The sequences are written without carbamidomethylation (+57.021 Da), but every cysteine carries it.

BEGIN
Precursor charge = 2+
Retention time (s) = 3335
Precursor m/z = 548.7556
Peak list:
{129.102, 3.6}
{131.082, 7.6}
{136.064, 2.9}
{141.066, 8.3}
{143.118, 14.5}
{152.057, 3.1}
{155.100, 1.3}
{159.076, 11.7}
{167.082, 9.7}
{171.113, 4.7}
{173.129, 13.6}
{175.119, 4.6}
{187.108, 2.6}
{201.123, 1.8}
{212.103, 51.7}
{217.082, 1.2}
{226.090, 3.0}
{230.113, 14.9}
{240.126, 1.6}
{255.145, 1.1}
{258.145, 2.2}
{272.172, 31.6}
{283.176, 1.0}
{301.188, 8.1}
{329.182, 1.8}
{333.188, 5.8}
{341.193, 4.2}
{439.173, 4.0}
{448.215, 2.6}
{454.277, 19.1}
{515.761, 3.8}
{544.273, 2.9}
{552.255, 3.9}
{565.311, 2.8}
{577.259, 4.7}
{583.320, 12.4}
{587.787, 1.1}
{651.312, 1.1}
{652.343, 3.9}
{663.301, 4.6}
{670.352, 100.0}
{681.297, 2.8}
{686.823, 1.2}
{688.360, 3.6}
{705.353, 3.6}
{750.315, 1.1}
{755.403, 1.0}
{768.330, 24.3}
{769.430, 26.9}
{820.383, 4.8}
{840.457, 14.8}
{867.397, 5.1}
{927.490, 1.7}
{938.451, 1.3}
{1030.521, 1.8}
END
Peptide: ASAVSELS[+79.9663]PR
Match probability: 99%
Mods: phosphorylation on S8
Formula: C42H74N13O19P
Intensity explained: 75%
Backbone bonds with an ion: 8 of 9
Protein: Thyroid hormone receptor-associated protein 3 (THRAP3, Q9Y2W1)
Location: 236-245
Order not shown by the fragments: A1-S2
Annotated peaks:
mz,ion
670.352,y6-H3PO4
212.103,b3-H2O
272.172,y2
768.330,y6
454.277,y4-H3PO4
230.113,b3
840.457,y8-H3PO4
143.118,internal AV-CO
583.320,y5-H3PO4
159.076,b2
141.066,b2-H2O
301.188,a4
131.082,a2
867.397,y7
171.113,internal AV
175.119,y1
341.193,y3-H3PO4
439.173,y3
552.255,y4
681.297,y5
187.108,internal VS
258.145,internal SAV
329.182,b4
927.490,y9-H3PO4
217.082,internal SE
750.315,y6-H2O
255.145,y2-NH3

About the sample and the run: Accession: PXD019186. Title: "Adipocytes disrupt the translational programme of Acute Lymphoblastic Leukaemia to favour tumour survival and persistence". Organism of origin: Homo sapiens. Recorded for this sample: strain: Nalm-6; material: leukaemia cells isolated from co-culture; health: acute lymphoblastic leukaemia; medium: RPMI 1640 with 10% FBS; extract: phosphopeptides (TiO2 enrichment). Enzymatic digestion was performed using trypsin. Spectra were acquired on Q Exactive.